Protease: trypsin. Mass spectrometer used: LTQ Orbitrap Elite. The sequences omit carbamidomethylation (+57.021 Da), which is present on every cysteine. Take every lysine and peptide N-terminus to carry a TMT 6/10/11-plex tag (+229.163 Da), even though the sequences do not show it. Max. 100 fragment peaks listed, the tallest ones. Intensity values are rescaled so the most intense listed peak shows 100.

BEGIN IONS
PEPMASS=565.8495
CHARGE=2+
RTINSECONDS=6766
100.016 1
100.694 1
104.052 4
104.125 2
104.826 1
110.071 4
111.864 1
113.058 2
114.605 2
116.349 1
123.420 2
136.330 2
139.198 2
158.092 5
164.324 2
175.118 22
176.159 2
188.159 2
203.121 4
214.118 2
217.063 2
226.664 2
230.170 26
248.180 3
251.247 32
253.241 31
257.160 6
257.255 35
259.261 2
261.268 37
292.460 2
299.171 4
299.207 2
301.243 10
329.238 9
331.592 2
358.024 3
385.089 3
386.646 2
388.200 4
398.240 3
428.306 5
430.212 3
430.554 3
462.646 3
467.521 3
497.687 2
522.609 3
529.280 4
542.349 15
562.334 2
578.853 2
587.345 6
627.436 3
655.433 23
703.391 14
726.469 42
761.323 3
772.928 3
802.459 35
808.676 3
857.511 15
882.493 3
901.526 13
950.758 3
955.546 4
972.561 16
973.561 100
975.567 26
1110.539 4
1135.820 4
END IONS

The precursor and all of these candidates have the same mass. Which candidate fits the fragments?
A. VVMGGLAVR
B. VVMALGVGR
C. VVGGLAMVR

VVGGLAMVR, choice C. Matched b and y ions per candidate: 6 for A, 5 for B and 9 for C.

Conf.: very high, 99%
Assigned peaks: [(104.052, "imm(M)"), (158.092, "y1-17"), (175.118, "y1"), (214.118, "int(VGG)"), (230.170, "cleaved tag"), (257.160, "y2-17"), (299.171, "int(GGLA)"), (301.243, "a1"), (329.238, "b1"), (388.200, "y3-17"), (428.306, "b2"), (542.349, "b4"), (627.436, "a5"), (655.433, "b5"), (703.391, "y7"), (726.469, "b6"), (802.459, "y8"), (857.511, "b7")]